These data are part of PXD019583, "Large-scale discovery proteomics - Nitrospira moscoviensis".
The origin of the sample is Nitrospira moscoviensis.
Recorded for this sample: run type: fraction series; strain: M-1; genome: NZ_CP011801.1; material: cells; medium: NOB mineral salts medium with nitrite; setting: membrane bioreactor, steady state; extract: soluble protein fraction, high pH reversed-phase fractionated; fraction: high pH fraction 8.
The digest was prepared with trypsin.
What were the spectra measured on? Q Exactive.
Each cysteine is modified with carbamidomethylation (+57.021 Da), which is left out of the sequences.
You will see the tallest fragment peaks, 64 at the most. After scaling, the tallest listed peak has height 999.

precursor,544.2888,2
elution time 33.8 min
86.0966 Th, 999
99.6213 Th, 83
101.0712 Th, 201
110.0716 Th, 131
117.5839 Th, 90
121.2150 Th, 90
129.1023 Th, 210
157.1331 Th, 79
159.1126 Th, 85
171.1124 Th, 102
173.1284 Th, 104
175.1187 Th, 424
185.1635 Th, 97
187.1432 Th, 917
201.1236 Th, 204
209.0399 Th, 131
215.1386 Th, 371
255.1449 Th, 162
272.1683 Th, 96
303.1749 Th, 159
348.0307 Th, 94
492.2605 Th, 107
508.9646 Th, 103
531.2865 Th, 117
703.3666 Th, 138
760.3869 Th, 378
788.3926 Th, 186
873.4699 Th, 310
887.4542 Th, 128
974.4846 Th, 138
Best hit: LSVEQVEQR 99%
Share of listed intensity explained: 41%
Backbone bonds with an ion: 6 of 8
Measured neutral mass: 1086.563 Da
Order taken from the database: E4-Q5, V6-E7
Labelled peaks: 86.10 (immonium L/I), 101.07 (immonium Q), 173.13 (a2), 175.12 (y1), 201.12 (b2), 303.17 (y2), 531.29 (y4), 788.39 (y6), 887.45 (y7), 974.48 (y8)